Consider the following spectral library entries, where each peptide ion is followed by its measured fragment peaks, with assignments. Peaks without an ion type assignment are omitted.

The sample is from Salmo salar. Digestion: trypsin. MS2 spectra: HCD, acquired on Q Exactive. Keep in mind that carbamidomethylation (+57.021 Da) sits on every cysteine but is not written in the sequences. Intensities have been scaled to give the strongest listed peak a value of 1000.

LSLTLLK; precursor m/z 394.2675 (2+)
> 129.102: 270 <y1-H2O>
> 130.086: 188 <y1-NH3>
> 147.113: 434 <y1>
> 173.128: 744 <a2>
> 183.113: 53 <b2-H2O>
> 187.144: 100 <int LT-CO>
> 197.128: 117 <int LT-H2O>
> 199.180: 69 <int LL-CO>
> 201.123: 451 <b2>
> 215.139: 240 <int LT>
> 227.175: 36 <int LL>
> 242.185: 107 <y2-H2O>
> 260.196: 461 <y2>
> 284.160: 341 <int SLT-H2O>
> 294.210: 27 <y5 2+>
> 296.196: 45 <b3-H2O>
> 302.170: 343 <int SLT>
> 310.212: 375 <int LTL-H2O>
> 328.223: 143 <int LTL>
> 373.280: 268 <y3>
> 387.259: 39 <a4>
> 397.244: 416 <b4-H2O>
> 415.256: 218 <b4>
> 474.329: 364 <y4>
> 500.344: 26 <a5>
> 510.325: 58 <b5-H2O>
> 528.338: 70 <b5>
> 569.400: 55 <y5-H2O>
> 587.412: 493 <y5>
> 656.430: 108 <y6-H2O>
> 674.443: 1000 <y6>
Posterior probability: 99%

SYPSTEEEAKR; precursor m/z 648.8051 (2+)
> 136.076: 177 <Imm-Y>
> 157.097: 150 <int PS-CO>
> 167.082: 74 <int PS-H2O>
> 175.119: 205 <y1>
> 185.092: 131 <int PS>
> 223.107: 787 <a2>
> 251.102: 74 <b2>
> 374.251: 53 <y3>
> 415.182: 40 <int PSTE>
> 422.710: 112 <y7-H2O 2+>
> 431.717: 58 <y7 2+>
> 466.224: 34 <y8-H2O 2+>
> 475.232: 65 <y8 2+>
> 503.292: 55 <y4>
> 514.752: 75 <y9-H2O 2+>
> 523.759: 1000 <y9 2+>
> 632.331: 115 <y5>
> 761.375: 92 <y6>
> 862.422: 201 <y7>
> 949.455: 235 <y8>
> 1046.512: 190 <y9>
Posterior probability: 99%

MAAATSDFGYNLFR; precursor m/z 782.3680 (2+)
> 104.053: 330 <Imm-M>
> 120.081: 270 <Imm-F>
> 136.075: 210 <Imm-Y>
> 175.090: 605 <a2>
> 175.119: 194 <y1>
> 203.085: 924 <b2>
> 214.119: 100 <int AAA>
> 274.122: 1000 <b3>
> 317.164: 99 <a4>
> 322.186: 130 <y2>
> 345.159: 115 <b4>
> 549.312: 86 <y4>
> 769.399: 380 <y6>
> 916.467: 442 <y7>
> 1031.490: 203 <y8>
> 1118.530: 342 <y9>
> 1219.572: 305 <y10>
> 1290.599: 130 <y11>
Posterior probability: 99%

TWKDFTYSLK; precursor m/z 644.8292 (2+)
> 120.081: 149 <Imm-F>
> 129.102: 1000 <y1-H2O>
> 130.086: 289 <y1-NH3>
> 136.076: 233 <Imm-Y>
> 147.113: 379 <y1>
> 159.091: 261 <Imm-W>
> 173.128: 90 <int SL-CO>
> 201.123: 41 <int SL>
> 235.106: 40 <int DF-CO>
> 237.123: 40 <int TY-CO>
> 242.185: 41 <y2-H2O>
> 244.129: 57 <int KD>
> 251.102: 29 <int YS>
> 260.139: 939 <a2>
> 260.196: 115 <y2>
> 263.102: 43 <int DF>
> 265.118: 34 <int TY>
> 288.134: 326 <b2>
> 315.180: 34 <int WK>
> 346.138: 43 <int DFT-H2O>
> 347.228: 135 <y3>
> 364.150: 59 <int DFT>
> 430.208: 28 <int WKD>
> 492.755: 67 <y8-NH3 2+>
> 501.268: 90 <y8 2+>
> 510.293: 114 <y4>
> 531.255: 43 <b4>
> 594.302: 51 <y9 2+>
> 611.341: 70 <y5>
> 758.408: 165 <y6>
> 855.418: 70 <y7-H2O>
> 873.433: 390 <y7>
> 983.520: 36 <y8-H2O>
> 1001.530: 349 <y8>
Posterior probability: 99%

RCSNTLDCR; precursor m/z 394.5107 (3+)
> 112.087: 57 <Imm-R-NH3>
> 133.043: 45 <Imm-C(cam)>
> 157.108: 43 <y1-H2O>
> 158.093: 47 <y1-NH3>
> 175.119: 168 <y1>
> 301.129: 89 <b5-H2O 2+>
> 310.135: 84 <b5 2+>
> 317.140: 126 <b2>
> 318.120: 65 <y2-NH3>
> 335.150: 1000 <y2>
> 376.176: 40 <a3>
> 404.171: 96 <b3>
> 433.150: 38 <y3-NH3>
> 450.177: 436 <y3>
> 490.221: 44 <a4>
> 518.213: 262 <b4>
> 563.261: 120 <y4>
> 591.267: 112 <a5>
> 601.251: 79 <b5-H2O>
> 619.262: 187 <b5>
Posterior probability: 99%

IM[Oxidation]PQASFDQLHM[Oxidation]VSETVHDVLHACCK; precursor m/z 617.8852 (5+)
> 101.071: 176 <Imm-Q>
> 104.053: 221 <Imm-M>
> 110.072: 1000 <Imm-H>
> 120.081: 800 <Imm-F>
> 129.102: 266 <y1-H2O>
> 130.087: 126 <y1-NH3>
> 147.113: 174 <y1>
> 197.128: 158 <b2-CH4SO>
> 261.127: 581 <b2>
> 297.156: 186 <int PQA>
> 307.145: 210 <y2>
> 467.172: 118 <y3>
> 538.211: 207 <y4>
> 570.258: 410 <y9 2+>
> 619.789: 162 <y10 2+>
> 646.962: 329 <y16 3+>
> 675.270: 249 <y5>
> 707.323: 154 <b12-H2O 2+>
> 778.344: 159 <y13 2+>
> 788.357: 185 <y6>
> 867.394: 172 <y22 3+>
> 869.403: 172 <y15-CH4SO 2+>
> 887.420: 134 <y7>
> 901.401: 143 <y15 2+>
> 969.932: 124 <y16 2+>
> 1002.448: 213 <y8>
Posterior probability: 99%